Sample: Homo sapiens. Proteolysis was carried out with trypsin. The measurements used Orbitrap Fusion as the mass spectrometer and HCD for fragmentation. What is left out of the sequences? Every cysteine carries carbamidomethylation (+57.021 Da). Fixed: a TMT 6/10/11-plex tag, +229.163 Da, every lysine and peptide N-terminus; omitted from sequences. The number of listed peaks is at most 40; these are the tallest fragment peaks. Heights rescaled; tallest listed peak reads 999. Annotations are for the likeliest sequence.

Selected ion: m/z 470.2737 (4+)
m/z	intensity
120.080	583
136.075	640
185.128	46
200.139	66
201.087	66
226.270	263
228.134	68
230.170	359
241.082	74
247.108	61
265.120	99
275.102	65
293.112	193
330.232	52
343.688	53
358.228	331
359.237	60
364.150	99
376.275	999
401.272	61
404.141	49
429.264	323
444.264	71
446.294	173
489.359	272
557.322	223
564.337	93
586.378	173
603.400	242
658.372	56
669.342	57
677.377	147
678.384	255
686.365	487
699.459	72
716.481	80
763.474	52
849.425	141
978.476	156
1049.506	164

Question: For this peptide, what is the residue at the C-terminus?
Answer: Lysine (K)

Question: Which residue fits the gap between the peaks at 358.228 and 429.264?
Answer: They sit 71.036 apart, and that matches alanine (A) (residue mass 71.037).

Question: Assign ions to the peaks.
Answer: 376.275 = y1, 489.359 = y2, 603.400 = y3, 716.481 = y4, 358.228 = b1, 429.264 = b2, 557.322 = b3, 686.365 = b4, 849.425 = b5, 978.476 = b6, 1049.506 = b7, 586.378 = y3-NH3, 699.459 = y4-NH3, 669.342 = b4-NH3, 330.232 = a1, 401.272 = a2, 658.372 = a4, 185.128 = internal AL, 200.139 = internal LN-CO, 201.087 = internal EA, 228.134 = internal LN, 265.120 = internal EY-CO, 275.102 = internal EY-H2O, 293.112 = internal EY, 364.150 = internal YEA, 136.075 = imm. Y, 230.170 = cleaved tag

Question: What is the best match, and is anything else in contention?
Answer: QAQEYEALLNIK, 0.99

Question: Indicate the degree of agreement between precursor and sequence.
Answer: Calc. m/z 470.2739, error -0.4 ppm.

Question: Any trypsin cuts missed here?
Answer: None.